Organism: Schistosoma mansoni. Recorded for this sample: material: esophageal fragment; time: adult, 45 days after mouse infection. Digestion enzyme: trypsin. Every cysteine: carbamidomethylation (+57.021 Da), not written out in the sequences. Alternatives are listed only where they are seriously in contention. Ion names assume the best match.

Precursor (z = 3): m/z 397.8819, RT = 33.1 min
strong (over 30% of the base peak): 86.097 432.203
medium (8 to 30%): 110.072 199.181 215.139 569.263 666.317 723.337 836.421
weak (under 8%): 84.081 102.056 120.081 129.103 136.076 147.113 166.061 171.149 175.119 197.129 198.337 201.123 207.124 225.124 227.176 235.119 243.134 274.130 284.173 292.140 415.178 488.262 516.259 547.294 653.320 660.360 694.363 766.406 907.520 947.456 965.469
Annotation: y1 +R 175.119; y3 +PC 432.203; y4 +H 569.263; y5 +P 666.317; y6 +G 723.337; y7 +L 836.421; y8 +E 965.469; b2 +II 227.176; y3-NH3 415.178; y8-H2O 947.456; a2 199.181; int. PH-CO 207.124; int. IE-CO 215.139; int. IE-H2O 225.124; int. PH 235.119; int. IE 243.134; int. GPH 292.140; imm. L/I 86.097; imm. E 102.056; imm. H 110.072
Best hit: IIELGPHPCR (confidence 0.99)
Modifications: only the fixed ones; Calculated monoisotopic mass: 1190.6230 Da; Share of listed intensity explained: 81%; Cleavages seen: 7 of 9; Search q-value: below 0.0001